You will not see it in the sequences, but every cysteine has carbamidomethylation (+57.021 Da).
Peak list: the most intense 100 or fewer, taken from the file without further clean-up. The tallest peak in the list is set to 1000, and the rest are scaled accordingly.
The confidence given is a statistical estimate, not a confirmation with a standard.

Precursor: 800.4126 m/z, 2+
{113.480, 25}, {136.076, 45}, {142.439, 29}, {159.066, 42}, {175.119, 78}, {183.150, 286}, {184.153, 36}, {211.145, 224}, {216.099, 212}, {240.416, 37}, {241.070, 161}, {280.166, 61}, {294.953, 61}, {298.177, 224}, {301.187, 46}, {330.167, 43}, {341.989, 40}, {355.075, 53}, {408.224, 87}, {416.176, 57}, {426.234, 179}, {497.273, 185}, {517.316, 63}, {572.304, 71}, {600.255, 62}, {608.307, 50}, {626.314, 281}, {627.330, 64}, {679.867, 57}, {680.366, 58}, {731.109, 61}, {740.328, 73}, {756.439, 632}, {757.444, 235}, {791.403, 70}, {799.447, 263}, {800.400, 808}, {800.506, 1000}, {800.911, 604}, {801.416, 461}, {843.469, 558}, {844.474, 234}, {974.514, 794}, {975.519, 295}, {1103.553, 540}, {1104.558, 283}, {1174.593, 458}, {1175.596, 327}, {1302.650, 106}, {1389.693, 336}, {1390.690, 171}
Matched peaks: 175.119 [y1+], 517.316 [y5+], 756.439 [y8+], 843.469 [y9+], 974.514 [y10+], 1103.553 [y11+], 1174.593 [y12+], 1302.650 [y13+], 1389.693 [y14+], 211.145 [b2+], 298.177 [b3+], 426.234 [b4+], 497.273 [b5+], 626.314 [b6+], 280.166 [b3-H2O+], 408.224 [b4-H2O+], 608.307 [b6-H2O+], 740.328 [b7-NH3+], 183.150 [a2+], 791.403 [precursor-H2O++], 216.099 [int(SQ)], 416.176 [int(SQAE)], 184.153 [a2+ isotope], 757.444 [y8+ isotope], 844.474 [y9+ isotope], 975.519 [y10+ isotope], 1104.558 [y11+ isotope], 1175.596 [y12+ isotope], 1390.690 [y14+ isotope]
Match: PLSQAEMSPAASAAIR (confidence 99%)
Modified residues: none; Molecular formula: C67H114N20O23S; Calculated mass: 1598.8086 Da; Precursor mass error: +1.3 ppm; Matched intensity: 64%; Bonds covered: 9 of 15; From protein: Interferon-inducible protein AIM2 (AIM2, O14862); Protein positions: 100-115; Measured neutral mass: 1598.811 Da

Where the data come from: Sample origin: Homo sapiens. Digestion: trypsin. Fragmentation was done with HCD.